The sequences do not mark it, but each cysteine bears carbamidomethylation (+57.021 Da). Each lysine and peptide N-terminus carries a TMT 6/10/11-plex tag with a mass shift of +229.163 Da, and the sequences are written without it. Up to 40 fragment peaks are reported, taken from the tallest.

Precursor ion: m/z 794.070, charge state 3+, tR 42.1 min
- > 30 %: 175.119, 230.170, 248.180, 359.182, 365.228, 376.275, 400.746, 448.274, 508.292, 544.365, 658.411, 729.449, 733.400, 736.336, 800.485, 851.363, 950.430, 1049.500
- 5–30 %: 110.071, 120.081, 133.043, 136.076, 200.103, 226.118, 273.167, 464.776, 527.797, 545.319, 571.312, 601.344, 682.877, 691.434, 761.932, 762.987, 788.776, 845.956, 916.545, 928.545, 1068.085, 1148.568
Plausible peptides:
* FAPIAAQSGCVVVDNSSAW[+15.9949]R [0.70]
Measured neutral mass: 2379.188 Da
Peak labels:
imm(F) 120.081
imm(C(cam)) 133.043
y1 175.119
cleaved tag 230.170
y2-18 359.182
b2 448.274
b4 658.411
b5 729.449
y6 736.336
b6 800.485
y7 851.363
b7 928.545
y8 950.430
y9 1049.500
y10 1148.568

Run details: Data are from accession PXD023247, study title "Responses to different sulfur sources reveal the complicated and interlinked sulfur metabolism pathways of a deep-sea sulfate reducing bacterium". Biological source: Oceanidesulfovibrio marinus. Sample conditions: run type: fraction series; strain: CS1; material: cells. The proteins were cleaved with trypsin. Fragmentation by HCD; spectra measured on Q Exactive Plus.